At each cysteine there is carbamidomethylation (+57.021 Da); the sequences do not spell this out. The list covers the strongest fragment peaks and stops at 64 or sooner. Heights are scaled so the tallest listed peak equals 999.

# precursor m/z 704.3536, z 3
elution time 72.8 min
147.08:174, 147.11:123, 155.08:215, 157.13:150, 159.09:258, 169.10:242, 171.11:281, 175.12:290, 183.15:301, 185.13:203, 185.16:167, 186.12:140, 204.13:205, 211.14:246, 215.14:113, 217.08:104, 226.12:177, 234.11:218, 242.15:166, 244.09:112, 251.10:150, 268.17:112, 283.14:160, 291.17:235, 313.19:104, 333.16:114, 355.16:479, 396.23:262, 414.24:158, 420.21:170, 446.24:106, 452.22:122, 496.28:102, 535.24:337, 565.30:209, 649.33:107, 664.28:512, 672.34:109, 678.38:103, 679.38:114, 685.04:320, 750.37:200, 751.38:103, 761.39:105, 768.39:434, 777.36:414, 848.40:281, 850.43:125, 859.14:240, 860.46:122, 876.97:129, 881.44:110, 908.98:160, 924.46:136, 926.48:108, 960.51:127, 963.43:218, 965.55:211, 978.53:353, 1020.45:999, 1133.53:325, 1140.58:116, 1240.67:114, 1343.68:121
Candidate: LGAATPGAEPLLGDALEDESGK
Confidence: 0.99
Modified residues: none; Protein match: WD domain G-beta repeat/PBS lyase HEAT-like repeat protein (MXAN_0142, Q1DFZ8); Neutral mass: 2110.039 Da
Identified fragments: 1020.45 y10, 664.28 y6, 355.16 internal PGAE, 768.39 b9, 777.36 y7, 978.53 b11, 535.24 y5, 1133.53 y11, 183.15 internal PL-CO, 848.40 y8, 171.11 b2, 396.23 b5-H2O, 211.14 internal PL, 291.17 y3, 963.43 y9, 155.08 internal PG, 565.30 internal PGAEPL, 204.13 y2, 185.13 internal AL, 226.12 internal PGA, 420.21 y4, 242.15 b3, 414.24 b5, 157.13 internal AL-CO, 186.12 y2-H2O, 960.51 b11-H2O, 147.11 y1, 452.22 internal PGAEP, 1343.68 y13, 244.09 internal GDA, 672.34 y13 2+, 313.19 b4, 217.08 internal ES, 496.28 internal PLLGD

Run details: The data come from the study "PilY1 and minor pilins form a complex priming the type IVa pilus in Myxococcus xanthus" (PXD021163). The sample comes from Myxococcus xanthus DK 1622. Conditions of this sample: strain: DK1622 derivative. Protein cleavage by trypsin. The spectra were recorded on Q Exactive.